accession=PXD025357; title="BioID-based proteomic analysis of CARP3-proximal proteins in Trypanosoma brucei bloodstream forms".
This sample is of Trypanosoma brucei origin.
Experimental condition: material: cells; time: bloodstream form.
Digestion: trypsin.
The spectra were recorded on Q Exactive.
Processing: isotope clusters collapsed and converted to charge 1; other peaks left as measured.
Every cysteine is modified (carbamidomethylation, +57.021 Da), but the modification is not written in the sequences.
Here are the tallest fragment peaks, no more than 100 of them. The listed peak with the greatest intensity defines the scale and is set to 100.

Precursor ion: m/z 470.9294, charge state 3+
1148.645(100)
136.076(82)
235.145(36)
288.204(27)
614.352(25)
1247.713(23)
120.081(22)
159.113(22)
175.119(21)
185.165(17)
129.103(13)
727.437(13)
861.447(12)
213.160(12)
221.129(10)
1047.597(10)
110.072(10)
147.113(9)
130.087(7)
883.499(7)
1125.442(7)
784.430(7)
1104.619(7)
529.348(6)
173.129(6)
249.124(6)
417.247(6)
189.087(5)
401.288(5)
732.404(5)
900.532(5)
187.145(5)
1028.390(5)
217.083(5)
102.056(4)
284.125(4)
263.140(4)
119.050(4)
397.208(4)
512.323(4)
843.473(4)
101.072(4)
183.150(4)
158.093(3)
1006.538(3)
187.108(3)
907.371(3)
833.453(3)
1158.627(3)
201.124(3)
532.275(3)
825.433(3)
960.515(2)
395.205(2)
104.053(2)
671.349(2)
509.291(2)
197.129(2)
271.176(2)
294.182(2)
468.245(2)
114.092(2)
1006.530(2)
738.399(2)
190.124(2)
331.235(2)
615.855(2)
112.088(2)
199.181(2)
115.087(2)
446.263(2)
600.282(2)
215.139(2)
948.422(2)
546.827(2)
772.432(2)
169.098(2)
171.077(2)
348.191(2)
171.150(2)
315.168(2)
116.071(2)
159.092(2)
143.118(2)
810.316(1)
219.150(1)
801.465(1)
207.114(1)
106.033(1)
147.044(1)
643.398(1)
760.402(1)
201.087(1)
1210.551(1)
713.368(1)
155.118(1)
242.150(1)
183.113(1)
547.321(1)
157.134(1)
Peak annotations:
102.06 immonium E
112.09 immonium R-NH3
120.08 immonium F
136.08 immonium Y
158.09 y1-NH3
173.13 int VT-CO
175.12 y1
183.11 int VT-H2O
185.17 int VL-CO
201.12 int VT
213.16 int VL
221.13 int TF-CO
235.15 a2
249.12 int TF
263.14 b2
271.18 y2-NH3
288.20 y2
348.19 int VTF
417.25 y3
532.28 y4
671.35 y5-NH3
784.43 y6-NH3
801.47 y6
883.50 y7-NH3
900.53 y7
1047.60 y8
1148.65 y9
1247.71 y10
Sequences that fit:
#1 YVTFVLRDEIR (0.99)
Formula: C65H103N17O18 | Mass error: -0.2 ppm | Explained intensity: 61% | Backbone bonds with an ion: 9 of 10 | Source protein: Paraflagellar rod protein (Tb03.5L5.480, Q580U4) | Protein positions: 140-150 | Taxon: Trypanosoma brucei